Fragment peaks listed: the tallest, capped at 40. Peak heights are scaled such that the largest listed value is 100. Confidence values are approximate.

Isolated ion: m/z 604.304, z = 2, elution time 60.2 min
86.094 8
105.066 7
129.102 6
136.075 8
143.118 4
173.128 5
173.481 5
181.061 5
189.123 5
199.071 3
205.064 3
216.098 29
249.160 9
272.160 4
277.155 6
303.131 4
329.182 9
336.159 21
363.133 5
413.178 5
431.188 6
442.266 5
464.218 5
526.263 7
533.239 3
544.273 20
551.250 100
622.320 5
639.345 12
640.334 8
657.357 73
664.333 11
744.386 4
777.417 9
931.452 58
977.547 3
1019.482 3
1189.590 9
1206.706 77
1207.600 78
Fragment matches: 189.123 = y2 +GI | 336.159 = y3 +M[+15.9949] | 464.218 = y4 +Q | 551.250 = y5 +S | 664.333 = y6 +I | 777.417 = y7 +L | 216.098 = b2 +SQ | 303.131 = b3 +S | 431.188 = b4 +Q | 544.273 = b5 +L | 657.357 = b6 +I | 744.386 = b7 +S | 1019.482 = b9 +QM[+15.9949] | 272.160 = y3-64 | 533.239 = y5-18 | 199.071 = b2-17 | 413.178 = b4-18 | 526.263 = b5-18 | 639.345 = b6-18 | 640.334 = b6-17 | 1207.600 = parent | 205.064 = M[+15.9949]G internal | 329.182 = SQL internal | 363.133 = SQM[+15.9949] internal | 442.266 = SQLI internal | 86.094 = L/I immonium
Candidates, best first:
#1 SQSQLISQM[+15.9949]GI	99%
Share of listed intensity explained: 68%
From protein: TOX high mobility group box family member 2 (TOX2, Q96NM4)
Neutral mass: 1206.593 Da

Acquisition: Organism(s): Homo sapiens. The sample: run type: fraction series; strain: SK-N-MC expressing HLA-A*02:01; material: cells; health: Ewing sarcoma; treatment: untreated; extract: HLA class I peptides (bb7.2 immunoprecipitation); fraction: 3. Prep note: protease digestion skipped. MS/MS acquired on Orbitrap Fusion.